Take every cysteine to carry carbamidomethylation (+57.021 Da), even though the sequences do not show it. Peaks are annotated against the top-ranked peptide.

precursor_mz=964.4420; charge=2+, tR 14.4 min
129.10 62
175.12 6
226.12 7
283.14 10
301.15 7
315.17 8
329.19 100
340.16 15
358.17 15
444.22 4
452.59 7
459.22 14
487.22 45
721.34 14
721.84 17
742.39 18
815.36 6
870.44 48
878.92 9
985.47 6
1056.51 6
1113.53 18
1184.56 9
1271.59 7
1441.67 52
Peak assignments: 329.19 [y3], 1441.67 [y16], 870.44 [y9], 487.22 [b5], 742.39 [y7], 1113.53 [y12], 721.84 [y16 2+ iso1], 340.16 [b4-H2O], 358.17 [b4], 721.34 [y16 2+], 459.22 [a5], 283.14 [b3-H2O], 1184.56 [y13], 315.17 [internal KGE], 301.15 [b3], 1271.59 [y14], 175.12 [y1], 985.47 [y10], 815.36 [b9], 1056.51 [y11], 444.22 [y4]
First choice: GDKGEP[Oxidation]GSAGADGAP[Oxidation]GKDGPR, 75% or anything else, 25%

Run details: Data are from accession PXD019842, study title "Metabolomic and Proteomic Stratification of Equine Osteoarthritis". Sampled organism(s): Equus caballus. Conditions of this sample: material: synovial fluid; extract: native (no depletion). Enzymatic digestion was performed using trypsin. The data come from Q Exactive.